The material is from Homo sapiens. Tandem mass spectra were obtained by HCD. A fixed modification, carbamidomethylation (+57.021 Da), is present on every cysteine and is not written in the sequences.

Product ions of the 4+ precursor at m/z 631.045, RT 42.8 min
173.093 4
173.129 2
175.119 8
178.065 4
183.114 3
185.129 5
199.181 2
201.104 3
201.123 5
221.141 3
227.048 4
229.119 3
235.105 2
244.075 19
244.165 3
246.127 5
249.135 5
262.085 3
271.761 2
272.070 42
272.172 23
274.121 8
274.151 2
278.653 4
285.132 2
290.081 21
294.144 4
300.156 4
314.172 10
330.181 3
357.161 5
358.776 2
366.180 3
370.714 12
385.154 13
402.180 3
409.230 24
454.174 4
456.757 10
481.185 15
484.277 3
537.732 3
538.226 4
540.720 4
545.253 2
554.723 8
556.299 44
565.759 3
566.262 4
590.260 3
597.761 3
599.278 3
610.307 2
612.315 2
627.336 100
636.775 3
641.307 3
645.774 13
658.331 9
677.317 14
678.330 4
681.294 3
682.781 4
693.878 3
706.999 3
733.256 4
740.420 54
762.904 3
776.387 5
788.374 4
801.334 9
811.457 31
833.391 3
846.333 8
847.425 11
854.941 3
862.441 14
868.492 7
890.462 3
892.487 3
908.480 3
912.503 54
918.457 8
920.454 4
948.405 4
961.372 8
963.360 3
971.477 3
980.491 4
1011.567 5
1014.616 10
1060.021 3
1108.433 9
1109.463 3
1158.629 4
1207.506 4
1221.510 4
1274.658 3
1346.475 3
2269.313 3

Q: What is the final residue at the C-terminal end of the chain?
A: R, that is, arginine.

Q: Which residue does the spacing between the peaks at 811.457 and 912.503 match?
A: The match is threonine (T): gap 101.046, residue mass 101.048.

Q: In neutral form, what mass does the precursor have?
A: 2520.151 Da, the result of (m/z minus 1.00728) times 4.

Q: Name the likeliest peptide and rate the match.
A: ECLCCFQHIDFVTAIAFHPR 99%

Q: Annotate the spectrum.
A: y5+ (627.336), y6+ (740.420), y8+ (912.503), y4+ (556.299), b2-H2O+ (272.070), y7+ (811.457), y3+ (409.230), y2+ (272.172), b2+ (290.081), b3-H2O+ (385.154), y6++ (370.714), y8++ (456.757), y5++ (314.172), internal-CL (274.121), y1+ (175.119), internal-VT (201.123), internal-CL-CO (246.127), y9+ (1011.567), internal-AI (185.129), y4++ (278.653), internal-TA (173.093), y16-NH3++ (971.477), a2+ (262.085), y17+++ (706.999), internal-ID (229.119), y12++ (693.878), internal-VT-H2O (183.114), internal-FH (285.132), y5-NH3+ (610.307), internal-VT-CO (173.129)

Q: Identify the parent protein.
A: WD repeat-containing protein 44 (WDR44, Q5JSH3), residues 639 to 658.

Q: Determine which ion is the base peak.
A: At m/z 627.336 the ion is y5+, which denotes the last 5 residues (AFHPR), charge 1+.

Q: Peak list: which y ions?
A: y1, y2, y3, y4, y5, y6, y7, y8, y9, y12 and y17.

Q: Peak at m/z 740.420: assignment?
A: The ion y6+ accounts for m/z 740.420: the last 6 residues (IAFHPR), charge 1+.